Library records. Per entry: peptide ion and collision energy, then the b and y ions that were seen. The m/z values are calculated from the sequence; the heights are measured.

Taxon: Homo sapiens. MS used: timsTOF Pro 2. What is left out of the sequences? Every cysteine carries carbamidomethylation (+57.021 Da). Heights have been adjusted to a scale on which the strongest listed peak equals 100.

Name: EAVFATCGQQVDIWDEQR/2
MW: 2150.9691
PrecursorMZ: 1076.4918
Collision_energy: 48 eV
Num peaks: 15
300.155 66 b3
303.178 43 y2
432.220 28 y3
518.261 100 b5
547.247 36 y4
619.309 40 b6
733.326 62 y5
846.410 20 y6
961.437 33 y7
1060.506 49 y8
1092.478 16 b10
1188.564 14 y9
1191.546 30 b11
1316.623 33 y10
1373.644 9 y11

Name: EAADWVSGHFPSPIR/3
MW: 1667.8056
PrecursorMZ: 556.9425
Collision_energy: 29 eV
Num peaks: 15
472.288 40 y4
499.264 88 y9(2+)
548.799 100 y10(2+)
569.341 71 y5
641.838 52 y11(2+)
642.786 72 b12(2+)
699.352 80 y12(2+)
716.409 46 y6
734.870 56 y13(2+)
770.389 72 y14(2+)
853.468 35 y7
910.489 73 y8
953.411 12 b9
997.521 40 y9
1096.590 46 y10

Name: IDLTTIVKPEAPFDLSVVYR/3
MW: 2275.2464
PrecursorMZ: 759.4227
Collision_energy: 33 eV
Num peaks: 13
426.235 29 y7(2+)
536.319 58 y4
544.298 64 b5
548.295 53 y9(2+)
623.351 55 y5
696.862 63 y12(2+)
736.435 33 y6
810.443 65 y14(2+)
851.462 56 y7
917.509 59 y16(2+)
968.033 100 y17(2+)
1082.088 63 y19(2+)
1392.716 34 y12

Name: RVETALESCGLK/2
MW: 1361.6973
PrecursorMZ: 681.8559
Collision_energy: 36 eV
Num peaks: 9
477.249 85 y4
557.304 44 b5
564.281 62 y5
670.388 61 b6
693.324 43 y6
799.431 75 b7
877.445 58 y8
886.463 100 b8
1103.515 38 b10